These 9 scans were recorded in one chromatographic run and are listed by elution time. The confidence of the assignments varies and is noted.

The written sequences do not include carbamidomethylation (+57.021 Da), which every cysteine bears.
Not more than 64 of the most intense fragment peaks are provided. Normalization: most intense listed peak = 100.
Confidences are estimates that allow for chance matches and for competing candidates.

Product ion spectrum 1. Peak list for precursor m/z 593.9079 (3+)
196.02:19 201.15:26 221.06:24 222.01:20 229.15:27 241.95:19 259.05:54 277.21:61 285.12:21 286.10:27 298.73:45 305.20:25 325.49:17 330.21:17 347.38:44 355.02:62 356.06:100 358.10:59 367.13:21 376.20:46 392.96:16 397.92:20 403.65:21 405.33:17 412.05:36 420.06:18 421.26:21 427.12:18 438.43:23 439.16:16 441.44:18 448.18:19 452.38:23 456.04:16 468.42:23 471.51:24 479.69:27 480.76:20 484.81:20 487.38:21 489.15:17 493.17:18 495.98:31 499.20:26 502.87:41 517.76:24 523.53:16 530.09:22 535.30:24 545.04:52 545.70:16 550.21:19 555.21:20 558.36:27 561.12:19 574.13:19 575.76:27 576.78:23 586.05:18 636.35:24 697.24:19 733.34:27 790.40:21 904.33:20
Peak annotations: 305.20 (y3), 420.06 (y4), 535.30 (y5), 636.35 (y6), 733.34 (y7), 790.40 (y8), 904.33 (y9), 439.16 (b3), 495.98 (b9++), 421.26 (b3-H2O), 493.17 (b4-NH3)
Match: T[Phospho]RTAAS[Phospho]AGNGPTDDGTK
How sure: 50%
Could also be: TRT[Phospho]AAS[Phospho]AGNGPTDDGTK - 35%; T[Phospho]RT[Phospho]AASAGNGPTDDGTK - 5%
The peaks do not settle the modification site.

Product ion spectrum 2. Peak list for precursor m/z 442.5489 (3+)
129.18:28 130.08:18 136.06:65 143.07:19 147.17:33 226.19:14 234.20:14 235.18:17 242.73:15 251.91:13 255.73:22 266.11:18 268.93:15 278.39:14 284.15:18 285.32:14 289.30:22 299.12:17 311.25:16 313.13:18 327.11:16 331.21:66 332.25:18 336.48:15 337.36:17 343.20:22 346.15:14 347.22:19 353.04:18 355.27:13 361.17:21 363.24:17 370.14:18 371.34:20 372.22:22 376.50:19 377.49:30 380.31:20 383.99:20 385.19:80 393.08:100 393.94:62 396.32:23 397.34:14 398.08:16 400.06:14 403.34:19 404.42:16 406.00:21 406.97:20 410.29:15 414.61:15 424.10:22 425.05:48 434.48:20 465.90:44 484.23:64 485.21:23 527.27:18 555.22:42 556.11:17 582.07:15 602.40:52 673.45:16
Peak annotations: 147.17 (y1), 234.20 (y2), 331.21 (y3), 602.40 (y6), 673.45 (y7), 337.36 (y7++), 327.11 (b6++), 226.19 (b2-H3PO4), 370.14 (b4-H3PO4), 484.23 (b5-H3PO4), 278.39 (b6-H3PO4++), 393.08 (b9-H3PO4++), 129.18 (a1 or y1-H2O), 410.29 (prec-H3PO4+++), 485.21 (b5-H3PO4 isotope)
Match: RS[Phospho]GSNAAASLPSK
How sure: 55%
Could also be: RSGS[Phospho]NAAASLPSK - 40%
The peaks do not settle the modification site.

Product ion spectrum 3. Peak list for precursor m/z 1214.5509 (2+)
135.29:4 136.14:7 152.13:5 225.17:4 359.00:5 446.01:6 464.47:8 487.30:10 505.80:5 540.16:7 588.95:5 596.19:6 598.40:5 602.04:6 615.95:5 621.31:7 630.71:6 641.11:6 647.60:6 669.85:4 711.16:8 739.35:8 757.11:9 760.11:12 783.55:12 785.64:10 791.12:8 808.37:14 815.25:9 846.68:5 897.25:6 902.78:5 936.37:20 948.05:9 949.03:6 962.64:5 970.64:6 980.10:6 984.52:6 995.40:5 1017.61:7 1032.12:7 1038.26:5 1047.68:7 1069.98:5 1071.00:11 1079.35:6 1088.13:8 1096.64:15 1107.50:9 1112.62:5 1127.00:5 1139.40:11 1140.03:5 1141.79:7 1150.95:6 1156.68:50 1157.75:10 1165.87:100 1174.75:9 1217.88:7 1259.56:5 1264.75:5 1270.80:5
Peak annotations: 464.47 (y4), 1096.64 (y11), 739.35 (b7), 621.31 (y6-NH3), 984.52 (b20-H3PO4++), 808.37 (y8 or b8-H3PO4), 1165.87 (prec-H3PO4++)
Match: RSDSGVHS[Phospho]PITDNSSVASSTTSR
How sure: 80%
Could also be: RSDSGVHSPIT[Phospho]DNSSVASSTTSR - 15%
The peaks do not settle the modification site.

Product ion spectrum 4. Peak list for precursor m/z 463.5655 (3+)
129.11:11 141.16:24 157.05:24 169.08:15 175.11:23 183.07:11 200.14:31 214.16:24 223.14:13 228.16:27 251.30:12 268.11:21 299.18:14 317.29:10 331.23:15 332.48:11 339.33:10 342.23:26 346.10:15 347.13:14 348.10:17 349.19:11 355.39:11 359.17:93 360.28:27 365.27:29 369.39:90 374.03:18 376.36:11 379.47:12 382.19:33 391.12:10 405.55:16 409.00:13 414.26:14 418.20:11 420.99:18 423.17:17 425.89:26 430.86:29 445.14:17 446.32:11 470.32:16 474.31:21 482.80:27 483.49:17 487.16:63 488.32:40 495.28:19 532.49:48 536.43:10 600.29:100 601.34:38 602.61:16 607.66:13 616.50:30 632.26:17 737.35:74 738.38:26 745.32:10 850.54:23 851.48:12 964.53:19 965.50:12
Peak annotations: 175.11 (y1), 359.17 (y3), 487.16 (y4), 600.29 (y5), 737.35 (y6), 369.39 (y6++), 850.54 (y7), 425.89 (y7++), 964.53 (y8), 482.80 (y8++), 532.49 (y9++), 607.66 (b11++), 228.16 (b3-H3PO4), 346.10 (b7-H3PO4++), 157.05 (b2-H3PO4 or y1-H2O), 430.86 (prec-H3PO4+++), 360.28 (y3 isotope), 601.34 (y5 isotope), 738.38 (y6 isotope), 851.48 (y7 isotope), 965.50 (y8 isotope)
Match: S[Phospho]SAVNLHLQPSR
How sure: 55%
Could also be: SS[Phospho]AVNLHLQPSR - 40%
The peaks do not settle the modification site.

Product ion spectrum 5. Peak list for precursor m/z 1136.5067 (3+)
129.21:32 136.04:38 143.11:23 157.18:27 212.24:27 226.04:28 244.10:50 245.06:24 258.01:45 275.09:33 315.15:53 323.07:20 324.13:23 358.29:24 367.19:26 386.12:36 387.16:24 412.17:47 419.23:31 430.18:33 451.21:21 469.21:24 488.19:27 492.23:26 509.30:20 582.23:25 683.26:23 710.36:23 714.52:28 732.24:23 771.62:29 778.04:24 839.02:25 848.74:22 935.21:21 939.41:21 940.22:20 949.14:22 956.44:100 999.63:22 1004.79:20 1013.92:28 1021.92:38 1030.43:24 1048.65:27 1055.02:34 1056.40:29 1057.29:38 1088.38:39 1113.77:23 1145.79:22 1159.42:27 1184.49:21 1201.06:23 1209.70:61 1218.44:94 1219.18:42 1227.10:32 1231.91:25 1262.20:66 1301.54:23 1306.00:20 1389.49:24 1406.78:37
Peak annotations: 488.19 (y4), 430.18 (y7++), 956.44 (y8), 1406.78 (y12), 1021.92 (y18++), 1218.44 (y21++), 143.11 (b2), 258.01 (b3), 386.12 (b4), 129.21 (y1-H2O), 939.41 (y8-NH3), 1301.54 (y23-H2O++), 683.26 (b7-H2O or b13++)
Match: AADQADESSPLLS[Phospho]PSNSNHPSEHPQQDLNNK
How sure: 50%
Could also be: AADQADESS[Phospho]PLLSPSNSNHPSEHPQQDLNNK - 30%
The peaks do not settle the modification site.

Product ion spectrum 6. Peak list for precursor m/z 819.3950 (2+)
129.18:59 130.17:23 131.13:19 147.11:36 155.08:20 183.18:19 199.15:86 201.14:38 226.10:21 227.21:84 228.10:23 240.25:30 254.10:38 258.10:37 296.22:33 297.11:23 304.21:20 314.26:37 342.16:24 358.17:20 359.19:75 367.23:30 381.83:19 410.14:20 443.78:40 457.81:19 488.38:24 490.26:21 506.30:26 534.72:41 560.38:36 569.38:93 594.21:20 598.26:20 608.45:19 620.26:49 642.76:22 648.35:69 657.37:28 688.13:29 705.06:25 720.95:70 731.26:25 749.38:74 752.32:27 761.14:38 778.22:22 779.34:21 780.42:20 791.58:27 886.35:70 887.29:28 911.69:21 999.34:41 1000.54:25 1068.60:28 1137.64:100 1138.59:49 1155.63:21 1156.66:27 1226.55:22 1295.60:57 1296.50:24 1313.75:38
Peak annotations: 359.19 (y3), 506.30 (y4), 620.26 (y5), 749.38 (y6), 886.35 (y7), 443.78 (y7++), 999.34 (y8), 227.21 (b2), 314.26 (b3), 752.32 (b7), 342.16 (y3-NH3), 731.26 (y6-H2O), 1068.60 (y9-H3PO4), 534.72 (y9-H3PO4++), 1155.63 (y10-H3PO4), 1226.55 (y11-H3PO4), 1313.75 (y12-H3PO4), 657.37 (y12-H3PO4++), 296.22 (b3-H2O), 367.23 (b4-H2O), 199.15 (a2), 887.29 (y7 isotope)
Match: ILSASS[Phospho]IHENFPSR
How sure: 85%
Could also be: ILSAS[Phospho]SIHENFPSR - 15%
The peaks do not settle the modification site.
Mass error: +8.8 ppm | Backbone bonds with an ion: 8 of 13

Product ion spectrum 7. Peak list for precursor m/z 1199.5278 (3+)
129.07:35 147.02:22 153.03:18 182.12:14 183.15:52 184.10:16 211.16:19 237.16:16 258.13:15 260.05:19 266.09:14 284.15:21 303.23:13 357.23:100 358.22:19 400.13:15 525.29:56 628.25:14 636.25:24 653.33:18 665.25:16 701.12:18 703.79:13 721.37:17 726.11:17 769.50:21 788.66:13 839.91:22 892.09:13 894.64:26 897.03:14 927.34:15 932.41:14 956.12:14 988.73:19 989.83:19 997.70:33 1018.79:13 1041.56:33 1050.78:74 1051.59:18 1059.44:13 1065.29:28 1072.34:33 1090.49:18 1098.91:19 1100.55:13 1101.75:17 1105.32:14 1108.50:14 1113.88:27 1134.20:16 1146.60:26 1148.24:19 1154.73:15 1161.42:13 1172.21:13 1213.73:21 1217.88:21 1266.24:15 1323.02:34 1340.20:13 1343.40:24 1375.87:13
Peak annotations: no assignments
Match: none found

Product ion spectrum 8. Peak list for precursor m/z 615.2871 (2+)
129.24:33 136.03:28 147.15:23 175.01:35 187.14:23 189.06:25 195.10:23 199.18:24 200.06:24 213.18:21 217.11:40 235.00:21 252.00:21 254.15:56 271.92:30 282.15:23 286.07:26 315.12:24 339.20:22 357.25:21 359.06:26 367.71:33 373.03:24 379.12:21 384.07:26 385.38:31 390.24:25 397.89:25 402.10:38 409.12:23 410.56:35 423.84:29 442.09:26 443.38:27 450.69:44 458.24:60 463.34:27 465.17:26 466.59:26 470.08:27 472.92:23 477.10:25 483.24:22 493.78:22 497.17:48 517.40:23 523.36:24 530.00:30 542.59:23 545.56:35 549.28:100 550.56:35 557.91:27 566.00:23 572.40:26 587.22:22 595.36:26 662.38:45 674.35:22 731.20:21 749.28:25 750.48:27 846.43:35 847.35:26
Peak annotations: 175.01 (y1), 402.10 (y3), 549.28 (y4), 662.38 (y5), 749.28 (y6), 846.43 (y7), 423.84 (y7++), 217.11 (b2), 384.07 (b3), 458.24 (y8-H3PO4++), 286.07 (b3-H3PO4), 470.08 (b5-H3PO4), 189.06 (a2)
Match: SES[Phospho]PSIFLNR
How sure: 98%
Could also be: none
Mass error: +8.7 ppm | Backbone bonds with an ion: 7 of 9

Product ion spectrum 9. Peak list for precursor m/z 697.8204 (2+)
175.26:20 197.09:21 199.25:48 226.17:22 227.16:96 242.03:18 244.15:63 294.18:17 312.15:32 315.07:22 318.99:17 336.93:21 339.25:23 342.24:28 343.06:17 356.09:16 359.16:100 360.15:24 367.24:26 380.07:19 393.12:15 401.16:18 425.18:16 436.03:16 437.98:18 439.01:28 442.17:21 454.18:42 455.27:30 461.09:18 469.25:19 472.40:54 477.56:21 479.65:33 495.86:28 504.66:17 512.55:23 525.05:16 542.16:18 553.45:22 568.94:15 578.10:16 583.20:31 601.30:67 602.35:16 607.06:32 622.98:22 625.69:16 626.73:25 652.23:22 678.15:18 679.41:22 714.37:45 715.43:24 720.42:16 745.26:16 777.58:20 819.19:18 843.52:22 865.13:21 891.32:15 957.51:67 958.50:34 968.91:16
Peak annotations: 359.16 (y3), 472.40 (y4), 601.30 (y5), 714.37 (y6), 843.52 (y7), 957.51 (y8), 479.65 (y8++), 437.98 (b3), 244.15 (y2-H2O), 227.16 (b2-H3PO4), 454.18 (b4-H3PO4), 583.20 (b5-H3PO4), 360.15 (y3 isotope), 602.35 (y5 isotope), 715.43 (y6 isotope), 958.50 (y8 isotope)
Match: [Acetyl]-S[Phospho]DINEIEIPSR
How sure: 99%
Could also be: none
Mass error: +9.7 ppm | Backbone bonds with an ion: 6 of 10

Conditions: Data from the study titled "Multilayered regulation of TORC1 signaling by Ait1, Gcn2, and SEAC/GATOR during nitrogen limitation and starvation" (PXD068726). Biological source: Saccharomyces cerevisiae. Proteins reduced/alkylated (TCEP, iodoacetamide), digested with LysC then trypsin, C18 desalted, phosphopeptides enriched with Ti(IV)-IMAC (flow-through kept for total protein); label-free LC-MS/MS on Orbitrap Fusion Lumos. Peptides were produced with trypsin as the protease. Measurements were performed with Orbitrap Fusion Lumos as the instrument. The fragment scans are low resolution (about ±0.5 m/z).